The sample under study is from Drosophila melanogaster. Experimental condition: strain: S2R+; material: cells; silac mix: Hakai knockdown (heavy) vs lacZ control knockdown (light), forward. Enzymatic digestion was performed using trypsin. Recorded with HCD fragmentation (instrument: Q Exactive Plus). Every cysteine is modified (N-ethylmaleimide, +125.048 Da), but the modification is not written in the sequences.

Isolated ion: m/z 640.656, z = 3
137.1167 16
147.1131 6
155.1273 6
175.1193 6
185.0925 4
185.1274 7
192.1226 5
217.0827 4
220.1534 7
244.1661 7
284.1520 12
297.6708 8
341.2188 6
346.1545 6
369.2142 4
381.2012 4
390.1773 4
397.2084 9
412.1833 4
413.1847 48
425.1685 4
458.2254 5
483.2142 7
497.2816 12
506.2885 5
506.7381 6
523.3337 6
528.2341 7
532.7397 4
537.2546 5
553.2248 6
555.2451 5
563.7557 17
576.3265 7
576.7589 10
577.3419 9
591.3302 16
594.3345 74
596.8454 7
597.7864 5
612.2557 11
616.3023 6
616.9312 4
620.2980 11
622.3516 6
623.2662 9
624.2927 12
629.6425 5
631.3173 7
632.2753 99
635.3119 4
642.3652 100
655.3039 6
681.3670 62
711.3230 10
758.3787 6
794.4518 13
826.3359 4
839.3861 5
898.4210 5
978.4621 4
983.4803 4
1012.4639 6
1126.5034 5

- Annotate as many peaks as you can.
  155.1273  y(1) +K(+8)
497.2816  y(5)
594.3345  y(6) +P
297.6708  y(6)++
681.3670  y(7) +S
794.4518  y(8) +L
284.1520  b(2) +M(ox)K(+8)
381.2012  b(3) +P
898.4210  b(8)
1012.4639  b(9) +N
506.7381  b(9)++
1126.5034  b(10) +N
563.7557  b(10)++
620.2980  b(11)++ +L
137.1167  y(1)-H2O
576.3265  y(6)-H2O
220.1534  b(2)-CH4SO
555.2451  b(10)-NH3++
655.3039  b(12)-NH3++

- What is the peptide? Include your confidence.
  M(ox)K(+8)PQTSSNNNLSPPGTSK(+8) (prob. 0.99)